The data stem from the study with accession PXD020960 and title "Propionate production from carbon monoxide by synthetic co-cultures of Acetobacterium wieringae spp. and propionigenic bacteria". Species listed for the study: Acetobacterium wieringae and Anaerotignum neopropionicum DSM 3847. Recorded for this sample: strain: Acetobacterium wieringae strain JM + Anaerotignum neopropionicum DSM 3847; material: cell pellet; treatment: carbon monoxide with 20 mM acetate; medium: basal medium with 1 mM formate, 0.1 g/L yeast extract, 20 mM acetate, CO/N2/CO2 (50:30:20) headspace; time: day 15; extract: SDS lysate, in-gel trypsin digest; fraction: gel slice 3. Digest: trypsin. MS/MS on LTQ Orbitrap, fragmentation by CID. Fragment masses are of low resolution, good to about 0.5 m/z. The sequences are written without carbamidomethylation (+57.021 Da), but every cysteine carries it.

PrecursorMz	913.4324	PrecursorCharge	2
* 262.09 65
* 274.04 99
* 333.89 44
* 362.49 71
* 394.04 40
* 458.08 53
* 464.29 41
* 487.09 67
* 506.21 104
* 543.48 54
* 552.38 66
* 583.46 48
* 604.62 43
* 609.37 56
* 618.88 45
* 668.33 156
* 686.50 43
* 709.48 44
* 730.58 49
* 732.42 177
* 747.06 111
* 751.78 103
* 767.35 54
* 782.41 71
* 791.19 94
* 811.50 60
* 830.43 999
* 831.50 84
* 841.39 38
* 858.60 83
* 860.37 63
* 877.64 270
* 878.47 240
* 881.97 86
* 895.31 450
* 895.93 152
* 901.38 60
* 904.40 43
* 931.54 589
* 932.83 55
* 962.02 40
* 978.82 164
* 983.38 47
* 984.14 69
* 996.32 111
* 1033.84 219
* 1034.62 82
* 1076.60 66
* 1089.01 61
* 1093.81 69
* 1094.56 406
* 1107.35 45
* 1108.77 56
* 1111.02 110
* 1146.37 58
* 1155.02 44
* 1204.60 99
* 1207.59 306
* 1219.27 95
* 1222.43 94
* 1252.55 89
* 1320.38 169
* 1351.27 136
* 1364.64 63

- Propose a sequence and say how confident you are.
  M(ox)NDELLYTPEEISQK
P(correct): 99%
Next best: none found

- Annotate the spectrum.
  830.43 y7; 931.54 y8; 895.31 b7; 1094.56 y9; 1207.59 y10; 732.42 b6; 996.32 b8; 506.21 b4; 1204.60 b10-H2O; 1222.43 b10; 831.50 y7 isotope; 262.09 b2; 904.40 precursor-H2O++

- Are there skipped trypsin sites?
  There are none.